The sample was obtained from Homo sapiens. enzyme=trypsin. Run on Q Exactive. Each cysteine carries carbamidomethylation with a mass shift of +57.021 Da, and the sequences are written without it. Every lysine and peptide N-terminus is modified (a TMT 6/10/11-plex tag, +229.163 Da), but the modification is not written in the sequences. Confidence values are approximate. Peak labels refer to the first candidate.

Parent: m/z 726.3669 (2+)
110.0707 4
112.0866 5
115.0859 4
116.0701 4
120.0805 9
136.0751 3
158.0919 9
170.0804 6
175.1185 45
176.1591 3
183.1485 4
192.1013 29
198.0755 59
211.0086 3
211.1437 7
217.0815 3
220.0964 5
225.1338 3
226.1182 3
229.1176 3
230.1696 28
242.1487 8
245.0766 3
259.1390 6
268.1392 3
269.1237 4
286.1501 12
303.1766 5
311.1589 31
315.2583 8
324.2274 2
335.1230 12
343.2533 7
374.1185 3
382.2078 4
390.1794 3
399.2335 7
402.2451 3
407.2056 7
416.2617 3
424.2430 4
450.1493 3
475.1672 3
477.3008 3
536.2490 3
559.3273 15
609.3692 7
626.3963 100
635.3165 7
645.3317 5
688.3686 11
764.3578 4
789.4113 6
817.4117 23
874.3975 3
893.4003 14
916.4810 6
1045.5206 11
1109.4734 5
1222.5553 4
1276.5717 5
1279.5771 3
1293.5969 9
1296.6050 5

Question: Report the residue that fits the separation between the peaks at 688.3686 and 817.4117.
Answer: Taking the difference yields 129.0431, in agreement with glutamate (E), residue mass 129.0426.

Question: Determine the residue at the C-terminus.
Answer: R, that is, arginine.

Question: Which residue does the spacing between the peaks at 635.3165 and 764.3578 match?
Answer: It works out to 129.0413, which fits glutamate (E) (residue mass 129.0426).

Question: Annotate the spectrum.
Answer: y1 +R = 175.1185, y3 +MT = 407.2056, y4 +E = 536.2490, y5 +V = 635.3165, y6 +E = 764.3578, y7 +E = 893.4003, y9 +TD = 1109.4734, b1 +L = 343.2533, b3 +TD = 559.3273, b4 +E = 688.3686, b5 +E = 817.4117, b6 +V = 916.4810, b7 +E = 1045.5206, y1-NH3 = 158.0919, y2-NH3 = 259.1390, y3-NH3 = 390.1794, a1 = 315.2583, a5 = 789.4113, int DEE = 374.1185, int TDEE = 475.1672, Imm-R-NH3 = 112.0866, tag ion = 230.1696

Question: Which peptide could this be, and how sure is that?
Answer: LTDEEVEMTR, probability 99%